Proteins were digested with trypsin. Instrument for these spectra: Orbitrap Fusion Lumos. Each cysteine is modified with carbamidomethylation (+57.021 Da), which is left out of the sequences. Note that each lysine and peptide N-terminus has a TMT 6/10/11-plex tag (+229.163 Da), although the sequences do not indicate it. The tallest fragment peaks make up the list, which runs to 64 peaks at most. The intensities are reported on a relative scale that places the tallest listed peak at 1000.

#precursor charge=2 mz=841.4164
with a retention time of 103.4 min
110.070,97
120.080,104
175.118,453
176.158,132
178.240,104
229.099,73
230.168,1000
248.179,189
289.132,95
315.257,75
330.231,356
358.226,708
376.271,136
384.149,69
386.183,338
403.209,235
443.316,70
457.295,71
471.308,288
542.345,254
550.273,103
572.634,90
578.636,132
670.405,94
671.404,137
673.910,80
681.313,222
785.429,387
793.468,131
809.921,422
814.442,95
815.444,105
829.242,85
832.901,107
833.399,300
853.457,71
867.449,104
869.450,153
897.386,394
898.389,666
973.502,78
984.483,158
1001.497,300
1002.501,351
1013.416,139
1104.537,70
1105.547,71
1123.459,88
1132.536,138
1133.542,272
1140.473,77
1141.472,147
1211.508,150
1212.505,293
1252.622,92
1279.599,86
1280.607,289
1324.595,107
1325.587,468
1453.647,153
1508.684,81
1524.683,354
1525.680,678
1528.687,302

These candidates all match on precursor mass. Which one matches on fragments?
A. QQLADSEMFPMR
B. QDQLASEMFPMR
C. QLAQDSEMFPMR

Option C: QLAQDSEMFPMR.

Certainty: 99%
Matched peaks:
| m/z | ion |
|---|---|
| 175.12 | y1+ |
| 403.21 | y3+ |
| 550.27 | y4+ |
| 681.31 | y5+ |
| 897.39 | y7+ |
| 1140.47 | y9+ |
| 1211.51 | y10+ |
| 1324.60 | y11+ |
| 358.23 | b1+ |
| 471.31 | b2+ |
| 542.35 | b3+ |
| 670.41 | b4+ |
| 785.43 | b5+ |
| 1001.50 | b7+ |
| 1132.54 | b8+ |
| 1279.60 | b9+ |
| 289.13 | y2-NH3+ |
| 386.18 | y3-NH3+ |
| 984.48 | b7-NH3+ |
| 330.23 | a1+ |
| 443.32 | a2+ |
| 973.50 | a7+ |
| 832.90 | parent-NH3++ |
| 120.08 | immonium F |
| 230.17 | whole tag |
| 1002.50 | b7+ M+1 |